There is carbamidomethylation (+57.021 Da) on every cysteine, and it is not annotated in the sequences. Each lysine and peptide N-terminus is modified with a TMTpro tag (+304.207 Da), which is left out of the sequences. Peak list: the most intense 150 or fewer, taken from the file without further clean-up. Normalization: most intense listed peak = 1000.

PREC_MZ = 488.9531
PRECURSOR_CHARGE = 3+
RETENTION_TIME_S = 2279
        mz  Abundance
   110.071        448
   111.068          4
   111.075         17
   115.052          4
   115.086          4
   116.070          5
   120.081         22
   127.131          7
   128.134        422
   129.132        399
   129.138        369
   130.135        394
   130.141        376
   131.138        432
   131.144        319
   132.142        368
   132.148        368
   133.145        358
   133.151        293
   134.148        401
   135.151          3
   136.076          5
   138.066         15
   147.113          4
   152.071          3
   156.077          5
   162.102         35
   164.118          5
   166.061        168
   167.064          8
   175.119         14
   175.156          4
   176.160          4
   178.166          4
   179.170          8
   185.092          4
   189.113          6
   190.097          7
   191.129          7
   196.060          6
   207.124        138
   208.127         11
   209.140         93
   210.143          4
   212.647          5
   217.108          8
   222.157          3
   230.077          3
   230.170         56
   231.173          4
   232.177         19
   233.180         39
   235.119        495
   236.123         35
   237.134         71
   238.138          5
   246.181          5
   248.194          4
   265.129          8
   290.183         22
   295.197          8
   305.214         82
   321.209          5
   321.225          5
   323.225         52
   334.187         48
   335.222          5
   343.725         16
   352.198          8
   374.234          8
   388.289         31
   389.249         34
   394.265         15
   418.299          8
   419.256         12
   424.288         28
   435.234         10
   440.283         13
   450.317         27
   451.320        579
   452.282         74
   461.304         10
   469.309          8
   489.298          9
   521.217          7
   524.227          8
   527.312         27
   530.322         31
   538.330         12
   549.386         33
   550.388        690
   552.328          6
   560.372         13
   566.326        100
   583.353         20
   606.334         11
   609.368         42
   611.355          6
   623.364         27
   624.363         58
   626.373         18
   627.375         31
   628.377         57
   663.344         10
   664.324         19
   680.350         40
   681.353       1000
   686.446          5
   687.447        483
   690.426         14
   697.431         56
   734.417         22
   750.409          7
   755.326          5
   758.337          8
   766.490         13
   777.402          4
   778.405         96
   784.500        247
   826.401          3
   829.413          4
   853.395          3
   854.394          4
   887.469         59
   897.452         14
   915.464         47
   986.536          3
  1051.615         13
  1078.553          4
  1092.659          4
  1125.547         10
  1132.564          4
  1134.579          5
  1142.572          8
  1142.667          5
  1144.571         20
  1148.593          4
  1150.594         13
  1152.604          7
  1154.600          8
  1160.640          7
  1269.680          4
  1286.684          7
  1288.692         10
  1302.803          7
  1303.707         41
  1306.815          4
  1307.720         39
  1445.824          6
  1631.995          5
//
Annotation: 451.320 = y1 | 550.388 = y2 | 687.447 = y3 | 784.500 = y4 | 452.282 = b1 | 566.326 = b2 | 681.353 = b3 | 778.405 = b4 | 915.464 = b5 | 766.490 = y4-H2O | 663.344 = b3-H2O | 664.324 = b3-NH3 | 897.452 = b5-H2O | 424.288 = a1 | 538.330 = a2 | 750.409 = a4 | 887.469 = a5 | 207.124 = internal PH-CO | 209.140 = internal HV-CO | 230.077 = internal ND | 235.119 = internal PH | 237.134 = internal HV | 334.187 = internal PHV | 110.071 = imm H | 120.081 = imm F | 305.214 = intact tag | 127.131 = reporter | 128.134 = reporter | 129.132 = reporter | 129.138 = reporter | 130.135 = reporter | 130.141 = reporter | 131.138 = reporter | 131.144 = reporter | 132.142 = reporter | 132.148 = reporter | 133.145 = reporter | 133.151 = reporter | 134.148 = reporter | 135.151 = reporter | 111.075 = imm H M+1 | 208.127 = internal PH-CO M+1 | 210.143 = internal HV-CO M+1 | 236.123 = internal PH M+1 | 238.138 = internal HV M+1
Sequence: FNDPHVK
Probability: 99%
Runners-up: none found
Mods: only the fixed ones | Elemental formula: C55[13C]14H107N13[15N]4O17 | Cleavages seen: 6 of 6 | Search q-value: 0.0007 | Species: Rattus norvegicus | Residues whose order the peaks leave open: none

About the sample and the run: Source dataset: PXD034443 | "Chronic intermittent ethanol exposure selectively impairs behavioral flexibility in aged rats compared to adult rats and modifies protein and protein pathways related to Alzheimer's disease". Biological source: Rattus norvegicus. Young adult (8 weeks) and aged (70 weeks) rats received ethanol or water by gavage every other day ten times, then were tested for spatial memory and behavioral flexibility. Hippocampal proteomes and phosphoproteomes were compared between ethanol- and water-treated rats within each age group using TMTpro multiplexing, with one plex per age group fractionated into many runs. Sample conditions: material: hippocampus; time: aged (70 weeks old at start); tmt mix: ethanol gavage and water gavage rats; fraction: 6. The proteins had been digested by trypsin. Instrument | Q Exactive HF.